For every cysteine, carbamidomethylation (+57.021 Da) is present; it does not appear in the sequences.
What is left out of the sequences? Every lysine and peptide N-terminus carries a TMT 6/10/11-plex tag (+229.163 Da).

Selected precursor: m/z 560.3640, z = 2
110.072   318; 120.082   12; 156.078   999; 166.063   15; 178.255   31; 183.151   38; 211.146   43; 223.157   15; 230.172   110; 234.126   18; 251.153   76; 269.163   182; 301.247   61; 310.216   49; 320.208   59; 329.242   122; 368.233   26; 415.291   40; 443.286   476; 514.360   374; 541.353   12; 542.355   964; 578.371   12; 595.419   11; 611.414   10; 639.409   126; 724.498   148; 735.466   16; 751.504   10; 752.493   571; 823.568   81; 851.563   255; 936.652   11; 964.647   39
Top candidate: VNVPIVLH
Conf.: 0.80
Alternatives: VNVPLVLH (0.20)
Fragment annotation (top candidate):
110.072   318 [imm H]; 120.082   12 [?]; 156.078   999 [y1]; 166.063   15 [?]; 178.255   31 [?]; 183.151   38 [PI-CO internal]; 211.146   43 [PI internal]; 223.157   15 [?]; 230.172   110 [cleaved tag]; 234.126   18 [?]; 251.153   76 [y2-H2O]; 269.163   182 [y2]; 301.247   61 [a1]; 310.216   49 [VPI internal]; 320.208   59 [?]; 329.242   122 [b1]; 368.233   26 [y3]; 415.291   40 [a2]; 443.286   476 [b2]; 514.360   374 [a3]; 541.353   12 [?]; 542.355   964 [b3]; 578.371   12 [y5]; 595.419   11 [?]; 611.414   10 [a4]; 639.409   126 [b4]; 724.498   148 [a5]; 735.466   16 [b5-NH3]; 751.504   10 [?]; 752.493   571 [b5]; 823.568   81 [a6]; 851.563   255 [b6]; 936.652   11 [a7]; 964.647   39 [b7]

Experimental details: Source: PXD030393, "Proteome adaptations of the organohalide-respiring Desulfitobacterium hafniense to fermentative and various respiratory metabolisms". In terms of species, the sample is from Desulfitobacterium hafniense DCB-2. Experimental condition: strain: DCB-2; material: cells; extract: OFF-Gel peptide fraction; fraction: 10. Protease for the digest: trypsin. Spectra from Orbitrap Fusion Lumos, fragmentation method HCD.